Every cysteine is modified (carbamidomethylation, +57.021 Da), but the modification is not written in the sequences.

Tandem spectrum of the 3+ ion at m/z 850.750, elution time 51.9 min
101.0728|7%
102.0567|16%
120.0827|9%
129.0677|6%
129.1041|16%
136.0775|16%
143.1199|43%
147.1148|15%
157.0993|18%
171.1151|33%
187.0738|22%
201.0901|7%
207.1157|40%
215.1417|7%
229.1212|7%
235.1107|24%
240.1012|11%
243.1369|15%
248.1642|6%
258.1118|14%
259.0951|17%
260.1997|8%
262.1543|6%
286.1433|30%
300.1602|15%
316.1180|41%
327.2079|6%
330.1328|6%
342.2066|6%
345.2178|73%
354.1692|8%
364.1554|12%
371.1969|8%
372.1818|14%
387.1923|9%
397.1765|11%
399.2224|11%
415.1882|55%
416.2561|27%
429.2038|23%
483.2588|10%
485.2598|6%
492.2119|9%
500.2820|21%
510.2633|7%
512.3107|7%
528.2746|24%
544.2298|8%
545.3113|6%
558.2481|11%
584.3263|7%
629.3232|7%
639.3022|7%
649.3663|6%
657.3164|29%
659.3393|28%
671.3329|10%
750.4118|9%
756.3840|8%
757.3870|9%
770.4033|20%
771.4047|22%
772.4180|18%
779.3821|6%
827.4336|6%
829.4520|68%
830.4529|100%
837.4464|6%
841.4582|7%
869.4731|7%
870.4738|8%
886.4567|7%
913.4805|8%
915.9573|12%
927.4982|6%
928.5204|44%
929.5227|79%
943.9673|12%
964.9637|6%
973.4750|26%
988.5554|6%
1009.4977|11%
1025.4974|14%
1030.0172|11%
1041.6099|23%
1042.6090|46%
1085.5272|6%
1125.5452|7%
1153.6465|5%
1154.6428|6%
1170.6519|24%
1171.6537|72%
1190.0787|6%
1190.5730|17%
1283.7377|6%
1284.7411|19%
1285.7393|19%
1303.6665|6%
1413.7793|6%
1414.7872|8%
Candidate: SFEQIDGNQDLLNYYTHLHSR
Certainty: 90%
Modified residues: none; Molecular formula: C112H164N32O37; Cleavages seen: 11 of 20; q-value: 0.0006; Species: Carnobacterium maltaromaticum; Precursor neutral mass: 2549.228 Da; Order not fixed by the main ion series: S1-F2, G7-L11, N13-Y14, H17-H19, S20-R21
Annotated peaks: 207.1157 -> a2, 973.4750 -> y16²⁺, 235.1107 -> b2, 1190.5730 -> y9, 136.0775 -> imm. Y, 102.0567 -> imm. E, 915.9573 -> y15²⁺, 364.1554 -> b3, 1030.0172 -> y17²⁺, 492.2119 -> b4, 120.0827 -> imm. F, 750.4118 -> y6, 757.3870 -> y12-H2O²⁺, 913.4805 -> y7, 101.0728 -> imm. Q, 1085.5272 -> y18-NH3²⁺, 262.1543 -> y2, 1303.6665 -> y10, 649.3663 -> y5, 964.9637 -> y16-NH3²⁺
Further peaks fit a co-eluting peptide: VGEEIEIVGINEAPTK, 2+, precursor 849.46. Ions: 147.1148 -> y1, 157.0993 -> b2, 248.1642 -> y2, 286.1433 -> b3, 345.2178 -> y3, 415.1882 -> b4, 416.2561 -> y4, 528.2746 -> b5, 657.3164 -> b6, 659.3393 -> y6, 770.4033 -> b7, 829.4520 -> y8, 869.4731 -> b8, 928.5204 -> y9, 1041.6099 -> y10, 1170.6519 -> y11, 1283.7377 -> y12

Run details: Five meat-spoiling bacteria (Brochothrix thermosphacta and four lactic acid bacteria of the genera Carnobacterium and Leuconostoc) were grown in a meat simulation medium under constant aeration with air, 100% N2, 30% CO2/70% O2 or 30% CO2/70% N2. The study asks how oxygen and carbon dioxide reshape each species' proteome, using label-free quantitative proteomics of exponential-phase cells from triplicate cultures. The sample: material: bacterial cells; medium: meat simulation medium; time: exponential growth phase. Protein cleavage by trypsin. The measurements used Q Exactive HF-X as the mass spectrometer and HCD for fragmentation.